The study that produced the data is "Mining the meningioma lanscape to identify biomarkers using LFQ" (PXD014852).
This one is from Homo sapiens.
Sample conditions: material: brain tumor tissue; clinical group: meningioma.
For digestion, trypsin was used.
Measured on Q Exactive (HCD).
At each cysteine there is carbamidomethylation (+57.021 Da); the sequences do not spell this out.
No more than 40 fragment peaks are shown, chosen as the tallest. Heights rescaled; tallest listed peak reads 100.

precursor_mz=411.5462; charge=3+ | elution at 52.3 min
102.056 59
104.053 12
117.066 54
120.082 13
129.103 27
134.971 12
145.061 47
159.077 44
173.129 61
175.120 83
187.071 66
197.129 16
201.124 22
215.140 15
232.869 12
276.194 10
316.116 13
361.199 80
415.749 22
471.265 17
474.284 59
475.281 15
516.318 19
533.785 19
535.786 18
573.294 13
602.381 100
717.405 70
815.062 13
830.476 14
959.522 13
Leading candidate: SGEELDKLWR
Posterior probability: 99%
Other possibilities: none close
PTMs: none
Monoisotopic mass: 1231.6197 Da
Mass error: -2.4 ppm
Bond coverage: 9 of 9
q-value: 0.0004
Specificity: one end was not made by the enzyme
Order not fixed by the main ion series: none
Peaks accounted for: 602.381 y4; 175.120 y1; 361.199 y2; 717.405 y5; 187.071 int GE; 102.056 imm E; 474.284 y3; 117.066 a2; 145.061 b2; 159.077 int GE-CO; 415.749 y6++; 535.786 y8-H2O++; 471.265 y7-H2O++; 830.476 y6; 316.116 int GEE; 573.294 y9++; 959.522 y7